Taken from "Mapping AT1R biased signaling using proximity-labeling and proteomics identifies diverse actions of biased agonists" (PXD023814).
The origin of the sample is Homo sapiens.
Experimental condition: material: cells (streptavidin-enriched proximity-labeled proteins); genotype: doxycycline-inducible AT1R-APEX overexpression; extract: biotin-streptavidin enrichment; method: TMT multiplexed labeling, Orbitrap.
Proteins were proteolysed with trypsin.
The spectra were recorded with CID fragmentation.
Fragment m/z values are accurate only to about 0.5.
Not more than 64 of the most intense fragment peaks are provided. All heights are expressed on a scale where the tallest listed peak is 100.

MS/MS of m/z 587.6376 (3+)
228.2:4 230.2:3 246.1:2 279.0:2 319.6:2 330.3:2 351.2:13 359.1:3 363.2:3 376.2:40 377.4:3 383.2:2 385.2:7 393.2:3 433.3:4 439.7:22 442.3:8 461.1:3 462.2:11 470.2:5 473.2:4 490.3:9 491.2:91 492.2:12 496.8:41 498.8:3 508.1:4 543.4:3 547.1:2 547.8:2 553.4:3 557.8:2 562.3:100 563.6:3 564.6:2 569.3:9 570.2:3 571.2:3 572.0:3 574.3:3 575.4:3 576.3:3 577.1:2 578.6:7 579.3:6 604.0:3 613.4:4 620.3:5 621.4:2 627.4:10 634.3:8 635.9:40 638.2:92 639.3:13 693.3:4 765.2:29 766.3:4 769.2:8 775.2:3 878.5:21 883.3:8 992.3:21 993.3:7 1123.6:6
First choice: (tmt)-C(cam)LMMINMFDK(tmt), 99%
Chemical formula: C71[13C]8H131N15[15N]2O19S4 | Calculated monoisotopic mass: 1759.8899 Da | Mass error: +0.6 ppm | Explained intensity: 79% | Bonds covered: 7 of 9 | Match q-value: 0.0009 | Peptide ends: one end was not made by the enzyme
Assigned peaks: {"y1-NH3+": 359.1, "y1+": 376.2, "y1+ isotope": 377.4, "b5++": 439.7, "y5++": 442.3, "y2-H2O+": 473.2, "y2+": 491.2, "y2+ isotope": 492.2, "b6++": 496.8, "y6++": 498.8, "b7++": 562.3, "y3-H2O+": 620.3, "y3-H2O+ isotope": 621.4, "b3+": 634.3, "b8++": 635.9, "y3+": 638.2, "y3+ isotope": 639.3, "b9++": 693.3, "b4+": 765.2, "b4+ isotope": 766.3, "y4+": 769.2, "b5+": 878.5, "y5+": 883.3, "b6+": 992.3, "b6+ isotope": 993.3, "b7+": 1123.6}